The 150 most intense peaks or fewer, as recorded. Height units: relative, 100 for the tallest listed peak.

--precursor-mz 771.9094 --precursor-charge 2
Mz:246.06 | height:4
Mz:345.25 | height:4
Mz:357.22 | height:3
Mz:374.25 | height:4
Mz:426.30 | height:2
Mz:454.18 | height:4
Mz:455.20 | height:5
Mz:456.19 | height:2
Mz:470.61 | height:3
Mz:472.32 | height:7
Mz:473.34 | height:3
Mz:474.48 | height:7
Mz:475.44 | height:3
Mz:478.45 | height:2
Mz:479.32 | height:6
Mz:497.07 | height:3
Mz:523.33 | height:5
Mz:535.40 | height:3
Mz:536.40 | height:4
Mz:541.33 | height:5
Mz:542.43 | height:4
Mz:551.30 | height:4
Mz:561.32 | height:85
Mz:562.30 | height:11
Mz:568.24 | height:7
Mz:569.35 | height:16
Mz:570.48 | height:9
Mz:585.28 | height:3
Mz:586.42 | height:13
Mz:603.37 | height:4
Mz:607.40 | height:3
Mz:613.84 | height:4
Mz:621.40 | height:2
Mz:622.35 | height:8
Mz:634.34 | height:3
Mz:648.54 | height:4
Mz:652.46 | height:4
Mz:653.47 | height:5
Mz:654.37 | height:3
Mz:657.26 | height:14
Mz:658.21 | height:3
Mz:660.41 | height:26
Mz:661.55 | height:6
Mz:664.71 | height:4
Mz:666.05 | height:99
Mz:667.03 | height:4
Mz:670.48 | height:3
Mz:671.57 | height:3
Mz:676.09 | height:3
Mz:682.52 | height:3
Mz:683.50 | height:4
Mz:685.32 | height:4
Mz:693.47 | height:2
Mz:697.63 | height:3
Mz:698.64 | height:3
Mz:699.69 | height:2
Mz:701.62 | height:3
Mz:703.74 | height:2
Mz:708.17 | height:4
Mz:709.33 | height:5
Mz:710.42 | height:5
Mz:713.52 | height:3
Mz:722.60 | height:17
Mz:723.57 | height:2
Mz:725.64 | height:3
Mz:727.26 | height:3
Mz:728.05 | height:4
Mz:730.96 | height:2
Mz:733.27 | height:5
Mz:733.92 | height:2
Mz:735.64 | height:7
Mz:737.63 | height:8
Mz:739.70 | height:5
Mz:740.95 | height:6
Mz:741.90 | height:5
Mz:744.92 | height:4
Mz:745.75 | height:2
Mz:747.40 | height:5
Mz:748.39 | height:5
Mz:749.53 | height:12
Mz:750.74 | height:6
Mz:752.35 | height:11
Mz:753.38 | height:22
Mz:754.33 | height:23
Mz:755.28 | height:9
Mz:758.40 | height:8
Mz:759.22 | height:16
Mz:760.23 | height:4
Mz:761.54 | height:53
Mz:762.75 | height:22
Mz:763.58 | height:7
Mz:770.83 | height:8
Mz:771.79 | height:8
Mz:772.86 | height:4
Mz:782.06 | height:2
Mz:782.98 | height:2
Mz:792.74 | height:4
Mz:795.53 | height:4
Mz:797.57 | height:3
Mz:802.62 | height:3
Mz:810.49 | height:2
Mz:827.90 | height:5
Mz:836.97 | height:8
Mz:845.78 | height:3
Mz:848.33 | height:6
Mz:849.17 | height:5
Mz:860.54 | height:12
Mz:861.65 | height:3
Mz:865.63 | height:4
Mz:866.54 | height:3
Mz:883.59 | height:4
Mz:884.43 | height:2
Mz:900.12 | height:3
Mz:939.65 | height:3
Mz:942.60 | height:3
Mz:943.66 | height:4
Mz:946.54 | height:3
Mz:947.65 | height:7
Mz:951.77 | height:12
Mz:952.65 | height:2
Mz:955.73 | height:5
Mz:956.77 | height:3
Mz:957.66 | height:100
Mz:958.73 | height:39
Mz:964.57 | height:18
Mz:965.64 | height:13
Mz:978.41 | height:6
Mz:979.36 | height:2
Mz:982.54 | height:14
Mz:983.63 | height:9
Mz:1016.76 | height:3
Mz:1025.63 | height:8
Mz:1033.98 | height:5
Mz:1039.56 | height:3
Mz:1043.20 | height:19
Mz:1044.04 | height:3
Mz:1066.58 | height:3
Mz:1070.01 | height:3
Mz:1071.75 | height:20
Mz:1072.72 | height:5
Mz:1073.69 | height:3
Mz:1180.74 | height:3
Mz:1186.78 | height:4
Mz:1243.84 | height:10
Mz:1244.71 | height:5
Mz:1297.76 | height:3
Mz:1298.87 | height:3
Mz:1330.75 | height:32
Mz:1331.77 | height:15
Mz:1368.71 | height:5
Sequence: VISGDNPVTVSEVAR
Confidence: 99%
Mods: none
Formula: C65H111N19O24
Calculated mass: 1541.8049 Da
Error: -0.4 ppm
Matched intensity: 53%
Bonds covered: 13 of 14
Protein: Cation-transporting ATPase E (SAMN02745229_01682, A0A1M5YTS2)
Location: 464-478
Precursor neutral mass: 1541.804 Da
Peak assignments:
y3	345.25
b4	357.22
b5	472.32
b5 13C	473.34
y5	561.32
y5 13C	562.30
b6-NH3	569.35
b6	586.42
y6	660.41
y6 13C	661.55
y13 2+	666.05
b7	683.50
y14 2+	722.60
y7	761.54
y8	860.54
y8 13C	861.65
b9	883.59
b9 13C	884.43
y9-H2O	939.65
y9	957.66
y9 13C	958.73
b10-H2O	964.57
b10-H2O 13C	965.64
b10	982.54
b10 13C	983.63
y10	1071.75
y10 13C	1072.72
b12-H2O	1180.74
y11	1186.78
y12	1243.84
y12 13C	1244.71
b13	1297.76
y13	1330.75
y13 13C	1331.77
b14	1368.71

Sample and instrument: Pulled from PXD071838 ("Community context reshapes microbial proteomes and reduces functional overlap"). The digest was prepared with trypsin. Frag. method: CID. Fragments were measured at unit resolution, so match them within 0.5 m/z.